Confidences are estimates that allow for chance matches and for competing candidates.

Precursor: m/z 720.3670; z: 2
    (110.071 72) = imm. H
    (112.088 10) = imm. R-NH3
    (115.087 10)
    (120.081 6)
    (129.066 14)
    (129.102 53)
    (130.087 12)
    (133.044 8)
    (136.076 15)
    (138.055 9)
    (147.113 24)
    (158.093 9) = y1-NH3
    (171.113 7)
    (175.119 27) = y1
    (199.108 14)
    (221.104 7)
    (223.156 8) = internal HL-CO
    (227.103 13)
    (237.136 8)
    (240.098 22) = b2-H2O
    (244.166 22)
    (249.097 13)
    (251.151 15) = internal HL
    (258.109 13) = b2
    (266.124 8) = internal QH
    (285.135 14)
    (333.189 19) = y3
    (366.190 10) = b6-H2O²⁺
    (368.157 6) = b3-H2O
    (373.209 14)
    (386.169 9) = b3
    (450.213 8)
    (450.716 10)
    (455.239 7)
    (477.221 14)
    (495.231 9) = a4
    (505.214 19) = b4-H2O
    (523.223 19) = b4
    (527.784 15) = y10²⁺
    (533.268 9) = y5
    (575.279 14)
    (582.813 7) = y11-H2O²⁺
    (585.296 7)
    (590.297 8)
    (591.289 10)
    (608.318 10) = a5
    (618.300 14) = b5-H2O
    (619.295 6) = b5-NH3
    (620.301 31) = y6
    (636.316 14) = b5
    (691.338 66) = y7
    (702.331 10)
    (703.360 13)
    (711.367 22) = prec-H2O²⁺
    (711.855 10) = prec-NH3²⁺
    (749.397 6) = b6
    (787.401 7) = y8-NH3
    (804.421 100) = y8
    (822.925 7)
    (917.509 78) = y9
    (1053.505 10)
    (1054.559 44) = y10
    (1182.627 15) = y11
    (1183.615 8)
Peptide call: EQQHLLASAETGR
ID confidence: secure
Competing matches: none close
Mods: none
Calculated monoisotopic mass: 1438.7165 Da
Source protein: Spectrin beta chain (SPTBN2, G1T7I5)
Residues: 693-705
Organism: Oryctolagus cuniculus
Measured neutral mass: 1438.719 Da
Order not shown by the fragments: E1-Q2, A9-E10, T11-G12

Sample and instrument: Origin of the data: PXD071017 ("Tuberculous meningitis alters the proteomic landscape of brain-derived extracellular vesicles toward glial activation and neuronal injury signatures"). The origin of the sample is Oryctolagus cuniculus. Sample details: material: brain-derived extracellular vesicles. Digestion enzyme: trypsin. Which instrument? Orbitrap Exploris 240.